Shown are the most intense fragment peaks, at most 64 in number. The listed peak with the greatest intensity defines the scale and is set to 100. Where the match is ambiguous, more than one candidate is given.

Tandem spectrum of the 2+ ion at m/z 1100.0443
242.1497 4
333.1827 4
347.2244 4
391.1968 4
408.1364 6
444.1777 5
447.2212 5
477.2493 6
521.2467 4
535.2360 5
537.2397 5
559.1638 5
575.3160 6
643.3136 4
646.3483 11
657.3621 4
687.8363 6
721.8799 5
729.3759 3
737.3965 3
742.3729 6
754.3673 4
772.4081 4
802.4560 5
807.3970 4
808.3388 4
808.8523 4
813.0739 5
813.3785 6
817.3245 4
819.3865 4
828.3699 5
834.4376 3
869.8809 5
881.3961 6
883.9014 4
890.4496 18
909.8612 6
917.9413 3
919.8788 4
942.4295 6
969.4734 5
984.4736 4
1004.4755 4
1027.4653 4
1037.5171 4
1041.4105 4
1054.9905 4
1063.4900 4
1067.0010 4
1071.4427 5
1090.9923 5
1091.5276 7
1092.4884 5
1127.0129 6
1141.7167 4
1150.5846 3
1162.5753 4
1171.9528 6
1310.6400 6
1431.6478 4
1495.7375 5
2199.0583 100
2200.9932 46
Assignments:
y3 +SAR	333.1827
y8	890.4496
y9 +F	1037.5171
b3 +YVQ	391.1968
b5 +LA	575.3160
b6 +A	646.3483
b8 +TS	834.4376
b10 +ND	1063.4900
b11 +V	1162.5753
b13 +FW	1495.7375
parent-NH3++	1091.5276
Likeliest peptide: YVQLAATSNDVFWNTVGSAR, probability 0.90
Modifications: none; Molecular formula: C98H147N27O31; Calculated monoisotopic mass: 2198.0756 Da; Error: -0.7 ppm; Backbone bonds with an ion: 9 of 19; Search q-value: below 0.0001

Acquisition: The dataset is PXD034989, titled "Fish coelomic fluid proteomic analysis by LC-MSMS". The peptides come from proteins digested with trypsin. Data were collected on timsTOF Pro.